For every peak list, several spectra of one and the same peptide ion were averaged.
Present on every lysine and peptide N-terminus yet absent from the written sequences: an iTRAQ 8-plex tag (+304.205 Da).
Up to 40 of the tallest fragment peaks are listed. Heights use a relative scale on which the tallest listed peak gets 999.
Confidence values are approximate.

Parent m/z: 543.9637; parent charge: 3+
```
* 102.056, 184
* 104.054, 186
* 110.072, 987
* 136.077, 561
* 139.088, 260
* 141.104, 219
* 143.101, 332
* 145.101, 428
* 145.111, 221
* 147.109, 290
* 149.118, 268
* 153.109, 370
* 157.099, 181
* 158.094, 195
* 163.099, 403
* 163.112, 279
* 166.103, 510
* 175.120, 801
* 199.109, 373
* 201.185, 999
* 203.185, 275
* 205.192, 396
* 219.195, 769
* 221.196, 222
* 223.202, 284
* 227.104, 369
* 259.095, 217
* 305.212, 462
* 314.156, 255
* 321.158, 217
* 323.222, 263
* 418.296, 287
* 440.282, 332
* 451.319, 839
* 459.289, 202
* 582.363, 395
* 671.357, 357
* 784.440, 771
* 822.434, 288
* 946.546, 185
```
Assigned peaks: 451.319 -> y1 +K; 582.363 -> y2 +M; 459.289 -> b2 +PG; 822.434 -> b5 +TFD; 102.056 -> imm E; 104.054 -> imm M; 305.212 -> whole tag
Call: PGTFDPEMK [90%]
Bond coverage: 4 of 8
Stretches of unproven order: P1-G2, T3-D5, P6-E7

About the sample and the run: Sampled organism(s): Escherichia coli. Fragmentation: HCD.